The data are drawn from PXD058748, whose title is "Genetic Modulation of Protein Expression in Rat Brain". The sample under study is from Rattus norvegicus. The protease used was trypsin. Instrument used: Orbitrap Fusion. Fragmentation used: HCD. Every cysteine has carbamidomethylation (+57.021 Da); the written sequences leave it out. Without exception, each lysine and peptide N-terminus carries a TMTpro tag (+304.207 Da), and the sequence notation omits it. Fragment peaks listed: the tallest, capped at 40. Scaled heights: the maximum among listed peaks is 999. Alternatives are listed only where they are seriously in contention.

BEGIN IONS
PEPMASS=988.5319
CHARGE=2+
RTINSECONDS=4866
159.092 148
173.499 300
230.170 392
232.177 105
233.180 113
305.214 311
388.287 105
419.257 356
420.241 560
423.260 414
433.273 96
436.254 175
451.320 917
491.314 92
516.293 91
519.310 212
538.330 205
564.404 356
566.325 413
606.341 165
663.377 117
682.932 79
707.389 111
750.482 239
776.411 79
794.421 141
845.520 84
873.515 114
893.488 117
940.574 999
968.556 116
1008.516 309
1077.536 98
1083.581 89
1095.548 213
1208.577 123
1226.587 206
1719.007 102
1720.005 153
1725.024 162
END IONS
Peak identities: 159.092 immonium W | 305.214 cleaved tag | 420.241 b1 | 451.320 y1 | 491.314 a2 | 519.310 b2 | 564.404 y2 | 606.341 b3 | 707.389 b4 | 750.482 y3 | 776.411 b5-18 | 794.421 b5 | 893.488 b6 | 968.556 y5 | 1008.516 b7 | 1077.536 b8-18 | 1083.581 y6 | 1095.548 b8 | 1208.577 b9-18 | 1226.587 b9
Shortlist:
1. DVSTSVDSMWIK (near certain)
Mods: only the fixed ones | Elemental formula: C75[13C]14H144N16[15N]4O27S | Theoretical neutral mass: 1975.0582 Da | Error: -4.5 ppm | Intensity explained: 50% | Bonds covered: 11 of 11 | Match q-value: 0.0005 | From protein: Mast/stem cell growth factor receptor (Kit, Q63116) | Organism: Rattus norvegicus | Measured neutral mass: 1975.049 Da